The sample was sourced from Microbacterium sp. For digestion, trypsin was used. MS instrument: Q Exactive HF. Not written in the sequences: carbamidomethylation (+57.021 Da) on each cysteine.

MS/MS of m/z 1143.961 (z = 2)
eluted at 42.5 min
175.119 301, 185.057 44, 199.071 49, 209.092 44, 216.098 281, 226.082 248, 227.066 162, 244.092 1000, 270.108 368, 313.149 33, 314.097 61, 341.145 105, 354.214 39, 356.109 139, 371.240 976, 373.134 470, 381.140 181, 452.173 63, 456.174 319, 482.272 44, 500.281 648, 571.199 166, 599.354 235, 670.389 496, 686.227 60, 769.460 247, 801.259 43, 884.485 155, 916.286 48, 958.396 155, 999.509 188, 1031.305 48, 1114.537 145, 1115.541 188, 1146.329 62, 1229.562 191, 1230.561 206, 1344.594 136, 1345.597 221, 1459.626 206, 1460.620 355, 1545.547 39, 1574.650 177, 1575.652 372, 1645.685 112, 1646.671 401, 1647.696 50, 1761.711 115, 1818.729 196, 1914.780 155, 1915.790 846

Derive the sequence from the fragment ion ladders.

A neutral mass of 2285.907 Da follows from the precursor at m/z 1143.961 with charge 2+.

y series | from C-terminus | start H2O + H+ (19.018):
y1 175.119: +156.101 = R
y3 371.240: +196.121 = a gap that could be P + V
y4 500.281: +129.041 = E
y5 599.354: +99.073 = V
y6 670.389: +71.035 = A
y7 769.460: +99.071 = V
y8 884.485: +115.025 = D
y9 999.509: +115.024 = D
y10 1114.537: +115.028 = D
y11 1229.562: +115.025 = D
y12 1344.594: +115.032 = D
y13 1459.626: +115.032 = D
y14 1574.650: +115.024 = D
y15 1645.685: +71.035 = A
y 1914.780: +269.095 = a gap of unknown composition
Spacing between the final y ion and MH+: 372.13 = a gap of unknown composition

b series, read from the N-terminus, starting from a proton (1.007):
b2 244.092: +243.085 = a gap that could be D + Q, or E + N, or G + W
b3 373.134: +129.042 = E

What the steps support is [243.085 Da]E[269.095 Da]ADDDDDDDVAVE[196.121 Da]R; they leave the rest open.

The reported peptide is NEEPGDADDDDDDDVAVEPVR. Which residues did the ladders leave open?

243.085: NE, 243.086 by calculation
269.095: PGD, 269.101 by calculation
196.121: PV, 196.121 by calculation
Calculated mass 2285.904 Da; observed 2285.907 Da.

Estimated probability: 0.99
Peak annotations: y1+ (175.119), a2+ (216.098), b2-H2O+ (226.082), b2-NH3+ (227.066), b2+ (244.092), internal PGD (270.108), internal PGDA (341.145), y3-NH3+ (354.214), b3-NH3+ (356.109), y3+ (371.240), b3+ (373.134), b4-H2O+ (452.173), internal PGDAD (456.174), y4-H2O+ (482.272), y4+ (500.281), internal PGDADD (571.199), y5+ (599.354), y6+ (670.389), y7+ (769.460), y8+ (884.485), y9+ (999.509), y10+ (1114.537), y10+ isotope (1115.541), y11+ (1229.562), y11+ isotope (1230.561), y12+ (1344.594), y12+ isotope (1345.597), y13+ (1459.626), y13+ isotope (1460.620), y14+ (1574.650), y15+ (1645.685), y18+ (1914.780)